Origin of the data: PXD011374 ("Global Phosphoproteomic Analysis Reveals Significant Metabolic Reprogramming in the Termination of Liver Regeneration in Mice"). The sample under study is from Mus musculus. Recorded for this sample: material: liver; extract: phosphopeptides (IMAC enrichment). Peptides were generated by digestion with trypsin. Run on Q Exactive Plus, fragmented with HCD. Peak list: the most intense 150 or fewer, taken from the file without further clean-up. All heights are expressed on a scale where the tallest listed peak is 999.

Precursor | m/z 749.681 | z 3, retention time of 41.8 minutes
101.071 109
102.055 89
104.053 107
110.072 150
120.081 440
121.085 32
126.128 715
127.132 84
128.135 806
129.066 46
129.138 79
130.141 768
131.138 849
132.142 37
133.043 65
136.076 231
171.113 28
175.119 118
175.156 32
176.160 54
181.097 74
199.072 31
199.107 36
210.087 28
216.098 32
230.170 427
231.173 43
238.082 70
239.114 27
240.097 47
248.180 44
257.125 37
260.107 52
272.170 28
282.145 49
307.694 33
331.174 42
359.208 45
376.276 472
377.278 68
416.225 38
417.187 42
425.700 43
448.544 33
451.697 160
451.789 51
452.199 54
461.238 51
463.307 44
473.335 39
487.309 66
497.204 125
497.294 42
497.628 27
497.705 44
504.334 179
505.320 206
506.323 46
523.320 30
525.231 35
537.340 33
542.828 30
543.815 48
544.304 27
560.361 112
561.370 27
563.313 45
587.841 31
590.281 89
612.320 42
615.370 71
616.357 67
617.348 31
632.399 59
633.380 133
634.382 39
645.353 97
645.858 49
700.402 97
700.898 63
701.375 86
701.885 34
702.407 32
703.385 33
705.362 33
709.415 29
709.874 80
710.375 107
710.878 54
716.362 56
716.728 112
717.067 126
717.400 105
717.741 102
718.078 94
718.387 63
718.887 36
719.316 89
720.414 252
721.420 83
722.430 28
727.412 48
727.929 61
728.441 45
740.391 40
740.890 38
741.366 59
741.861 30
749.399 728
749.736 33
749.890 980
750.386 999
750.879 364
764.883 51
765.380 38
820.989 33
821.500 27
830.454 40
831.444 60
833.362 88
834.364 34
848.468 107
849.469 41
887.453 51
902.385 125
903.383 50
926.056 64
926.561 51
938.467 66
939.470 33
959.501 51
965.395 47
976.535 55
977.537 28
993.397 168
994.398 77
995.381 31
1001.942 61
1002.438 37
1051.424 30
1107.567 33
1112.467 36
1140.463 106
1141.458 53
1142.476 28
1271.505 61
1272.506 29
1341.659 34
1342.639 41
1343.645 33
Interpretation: [+229.1629]-C[+57.0215]AEENC[+57.0215]FMQQSQEK[+229.1629]
Chance of being right: 99%
Alternative assignments: -
Modifications: a TMT 6/10/11-plex tag on the N-terminus, carbamidomethylation on C1, carbamidomethylation on C6 and a TMT 6/10/11-plex tag on K14
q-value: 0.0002
Observed mass: 2246.021 Da
Residues whose order the peaks leave open: C1-A2
Marked peaks: reporter (131.138), reporter (128.135), reporter (130.141), reporter (126.128), y1 (376.276), F immonium (120.081), tag ion (230.170), y4 (720.414), y2 (505.320), b6 (993.397), y3 (633.380), Q immonium (101.071), M immonium (104.053), y5 (848.468), b7 (1140.463), b4 (719.316), b3 (590.281), E immonium (102.055), b5 (833.362), reporter (127.132), y4 isotope (721.420), reporter (129.138), b6 isotope (994.398), y3-H2O (615.370), y1 isotope (377.278), y3-NH3 (616.357), y2-H2O (487.309), C(cam) immonium (133.043), b8 (1271.505), y5-NH3 (831.444), y6 (976.535), b7 isotope (1141.458), b2 (461.238), y6-NH3 (959.501), a6 (965.395), y2 isotope (506.323), tag ion isotope (231.173), y5 isotope (849.469), y5-H2O (830.454), y3 isotope (634.382), y5-NH3 2+ (416.225), reporter isotope (132.142), a7 (1112.467), b5 isotope (834.364), y4-NH3 (703.385), y7 (1107.567), F immonium isotope (121.085), b8 isotope (1272.506), y6 isotope (977.537), y4 2nd isotope (722.430)